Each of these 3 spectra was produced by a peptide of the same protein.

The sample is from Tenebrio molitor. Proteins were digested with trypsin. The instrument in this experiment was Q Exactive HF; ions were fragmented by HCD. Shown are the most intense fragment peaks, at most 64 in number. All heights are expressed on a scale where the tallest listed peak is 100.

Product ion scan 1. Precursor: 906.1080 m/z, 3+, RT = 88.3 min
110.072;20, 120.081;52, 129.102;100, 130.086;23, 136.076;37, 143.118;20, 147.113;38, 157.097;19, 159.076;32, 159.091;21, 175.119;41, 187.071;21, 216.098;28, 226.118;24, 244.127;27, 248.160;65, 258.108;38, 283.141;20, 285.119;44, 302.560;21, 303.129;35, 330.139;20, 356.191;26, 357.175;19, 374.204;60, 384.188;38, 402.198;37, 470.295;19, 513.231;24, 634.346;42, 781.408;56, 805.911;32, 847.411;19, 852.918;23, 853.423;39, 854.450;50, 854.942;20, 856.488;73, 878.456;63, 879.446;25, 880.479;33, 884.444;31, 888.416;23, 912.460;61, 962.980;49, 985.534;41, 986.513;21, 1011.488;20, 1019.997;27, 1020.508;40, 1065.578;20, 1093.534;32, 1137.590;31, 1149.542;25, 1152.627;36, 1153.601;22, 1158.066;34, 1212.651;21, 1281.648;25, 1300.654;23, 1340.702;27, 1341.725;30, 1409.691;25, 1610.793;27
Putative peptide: TGSGVEFNTGGVSNQESGKVFGSLETK
Conf.: 0.99
Peak annotations:
120.081: immonium F
129.102: y1-H2O
130.086: y1-NH3
147.113: y1
157.097: internal GV
159.076: b2
216.098: internal NT
226.118: internal SGV-H2O
244.127: internal SGV
248.160: y2
258.108: internal QE
285.119: b4-H2O
303.129: b4
330.139: internal SNQ
374.204: a5
384.188: b5-H2O
402.198: b5
513.231: b6-H2O
634.346: y6
781.408: y7
805.911: y15 2+
880.479: y8
912.460: y18 2+
962.980: y19 2+
1011.488: y20-NH3 2+
1019.997: y20 2+
1065.578: y10
1093.534: y21 2+
1149.542: y22-NH3 2+
1152.627: y11
1158.066: y22 2+
1281.648: y12
1610.793: y15

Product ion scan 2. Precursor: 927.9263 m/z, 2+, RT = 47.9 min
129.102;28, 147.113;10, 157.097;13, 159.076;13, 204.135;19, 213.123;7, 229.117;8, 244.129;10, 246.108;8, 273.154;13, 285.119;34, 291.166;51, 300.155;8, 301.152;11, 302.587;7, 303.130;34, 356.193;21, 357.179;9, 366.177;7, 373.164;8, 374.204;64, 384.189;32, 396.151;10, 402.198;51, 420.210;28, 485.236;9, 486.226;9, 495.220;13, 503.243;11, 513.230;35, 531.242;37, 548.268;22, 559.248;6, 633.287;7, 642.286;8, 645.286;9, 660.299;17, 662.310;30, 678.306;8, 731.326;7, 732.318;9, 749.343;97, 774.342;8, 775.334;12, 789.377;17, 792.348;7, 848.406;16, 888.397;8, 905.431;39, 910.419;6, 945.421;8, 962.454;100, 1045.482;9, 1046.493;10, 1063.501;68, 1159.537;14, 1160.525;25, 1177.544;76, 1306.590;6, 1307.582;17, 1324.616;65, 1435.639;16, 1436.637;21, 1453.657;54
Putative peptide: TGSGVEFNTGGVSNQESGK
Conf.: 0.99
Peak annotations:
129.102: y1-H2O
147.113: y1
157.097: internal GV
159.076: b2
204.135: y2
229.117: internal VE
244.129: internal SGV
246.108: b3
273.154: y3-H2O
285.119: b4-H2O
291.166: y3
301.152: internal VSN
303.130: b4
374.204: a5
384.189: b5-H2O
402.198: b5
420.210: y4
503.243: a6
513.230: b6-H2O
531.242: b6
548.268: y5
645.286: y6-NH3
660.299: b7-H2O
662.310: y6
678.306: b7
731.326: y7-H2O
732.318: y7-NH3
749.343: y7
774.342: b8-H2O
792.348: b8
848.406: y8
905.431: y9
945.421: y10-NH3
962.454: y10
1045.482: y11-H2O
1046.493: y11-H2O isotope
1063.501: y11
1159.537: y12-H2O
1160.525: y12-NH3
1177.544: y12
1306.590: y13-H2O
1307.582: b14
1324.616: y13
1435.639: b15
1436.637: y14-NH3
1453.657: y14

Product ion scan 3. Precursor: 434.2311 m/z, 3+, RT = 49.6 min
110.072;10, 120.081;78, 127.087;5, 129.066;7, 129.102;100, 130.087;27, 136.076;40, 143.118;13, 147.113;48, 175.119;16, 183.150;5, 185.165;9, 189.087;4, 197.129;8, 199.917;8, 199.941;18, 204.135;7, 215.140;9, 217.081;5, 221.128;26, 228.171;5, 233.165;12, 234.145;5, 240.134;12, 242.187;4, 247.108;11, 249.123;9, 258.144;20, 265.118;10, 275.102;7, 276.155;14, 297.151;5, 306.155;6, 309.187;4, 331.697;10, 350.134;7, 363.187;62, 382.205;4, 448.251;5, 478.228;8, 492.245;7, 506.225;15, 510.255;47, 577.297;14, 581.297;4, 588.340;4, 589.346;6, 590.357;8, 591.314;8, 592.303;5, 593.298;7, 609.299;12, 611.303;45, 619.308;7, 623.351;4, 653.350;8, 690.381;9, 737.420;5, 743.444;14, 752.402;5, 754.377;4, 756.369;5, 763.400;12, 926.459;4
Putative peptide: VKEYGLTFSEK
Conf.: 0.99
Peak annotations:
120.081: immonium F
129.102: y1-H2O
130.087: y1-NH3
136.076: immonium Y
147.113: y1
189.087: internal SE-CO
197.129: internal LT-H2O
215.140: internal LT
217.081: internal SE
221.128: internal TF-CO
228.171: b2
249.123: internal TF
258.144: y2-H2O
276.155: y2
297.151: y5-H2O 2+
306.155: y5 2+
350.134: internal EYG
363.187: y3
382.205: y7-H2O 2+
478.228: internal KEYG
492.245: y4-H2O
510.255: y4
577.297: b5
592.303: y10-H2O 2+
593.298: y5-H2O
611.303: y5
690.381: b6
763.400: y7-H2O
926.459: y8-H2O

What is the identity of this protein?
Voltage-dependent anion-selective channel (GEV33_012899, A0A8J6H801).

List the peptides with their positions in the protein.
TGSGVEFNTGGVSNQESGK (155-173), TGSGVEFNTGGVSNQESGKVFGSLETK (155-181), VKEYGLTFSEK (184-194).

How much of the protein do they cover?
Coverage: 38 of 406 residues, 9%.